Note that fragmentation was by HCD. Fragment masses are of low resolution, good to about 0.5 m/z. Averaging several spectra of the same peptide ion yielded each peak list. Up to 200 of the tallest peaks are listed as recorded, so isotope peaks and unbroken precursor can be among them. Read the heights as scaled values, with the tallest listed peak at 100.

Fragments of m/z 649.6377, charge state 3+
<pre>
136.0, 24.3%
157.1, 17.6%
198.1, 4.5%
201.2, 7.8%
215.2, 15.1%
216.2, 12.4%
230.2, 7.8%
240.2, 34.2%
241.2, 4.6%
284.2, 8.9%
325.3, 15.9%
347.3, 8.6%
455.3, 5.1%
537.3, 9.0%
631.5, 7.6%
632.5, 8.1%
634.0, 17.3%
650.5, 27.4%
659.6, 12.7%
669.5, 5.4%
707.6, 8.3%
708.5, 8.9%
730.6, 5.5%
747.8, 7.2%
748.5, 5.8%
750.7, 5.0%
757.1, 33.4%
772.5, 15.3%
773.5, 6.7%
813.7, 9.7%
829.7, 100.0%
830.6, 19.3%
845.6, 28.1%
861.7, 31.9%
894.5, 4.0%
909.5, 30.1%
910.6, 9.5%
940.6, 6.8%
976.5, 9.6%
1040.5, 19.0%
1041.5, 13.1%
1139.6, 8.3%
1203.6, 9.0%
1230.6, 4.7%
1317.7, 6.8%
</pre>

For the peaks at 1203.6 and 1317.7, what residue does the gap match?
Here the gap is 114.1, a match for asparagine (N) with its residue mass of 114.0.

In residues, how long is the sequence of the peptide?
Its length is 17 residues.

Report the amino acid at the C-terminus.
Lysine (K).

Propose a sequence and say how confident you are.
GVTLSATNYMHDYM[+15.9949]VTK (99%)

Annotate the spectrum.
- b3-H2O, 240.2
- y7, 909.5
- y14²⁺, 845.6
- y8, 1040.5
- b2, 157.1
- y6, 772.5
- y8 13C, 1041.5
- y10²⁺, 659.6
- y7 13C, 910.6
- y9, 1203.6
- y3, 347.3
- y10, 1317.7
- y6 13C, 773.5
- y7²⁺, 455.3

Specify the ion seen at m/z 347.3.
m/z 347.3 is y3: the last 3 residues (VTK), charge 1+.

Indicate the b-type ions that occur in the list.
b2.

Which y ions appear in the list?
y3, y6, y7, y8, y9, y10 and y14.